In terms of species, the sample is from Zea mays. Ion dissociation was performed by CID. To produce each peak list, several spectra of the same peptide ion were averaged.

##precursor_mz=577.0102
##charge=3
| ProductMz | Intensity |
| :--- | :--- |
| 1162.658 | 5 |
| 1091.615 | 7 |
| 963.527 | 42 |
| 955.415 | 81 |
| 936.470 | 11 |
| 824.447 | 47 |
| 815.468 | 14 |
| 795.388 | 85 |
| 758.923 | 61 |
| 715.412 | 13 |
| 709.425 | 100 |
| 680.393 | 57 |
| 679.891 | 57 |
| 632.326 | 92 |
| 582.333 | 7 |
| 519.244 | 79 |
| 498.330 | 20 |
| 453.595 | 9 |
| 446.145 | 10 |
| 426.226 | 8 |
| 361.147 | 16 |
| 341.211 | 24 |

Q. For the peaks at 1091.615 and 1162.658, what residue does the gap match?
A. Observed 71.043, residue mass 71.037, matched to alanine (A).

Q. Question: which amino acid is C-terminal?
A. Lysine, symbol K.

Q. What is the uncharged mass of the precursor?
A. 1728.009 Da, calculated as (m/z − 1.00728) × 3.

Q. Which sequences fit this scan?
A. VLSAPVAKPWPNKPPK (0.99)

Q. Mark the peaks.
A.
- 341.211: y3
- 680.393: y6
- 963.527: y8
- 1091.615: y9
- 1162.658: y10
- 679.891: y12++
- 715.412: y13++
- 758.923: y14++
- 815.468: y15++

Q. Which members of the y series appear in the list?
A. y3, y6, y8, y9, y10, y12, y13, y14 and y15.

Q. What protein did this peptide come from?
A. Probable bifunctional methylthioribulose-1-phosphate dehydratase/enolase-phosphatase E1 (B4G0F3), residues 95 to 110.

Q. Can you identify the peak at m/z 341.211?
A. Identity of m/z 341.211: y3 - the last 3 residues (PPK), charge 1+.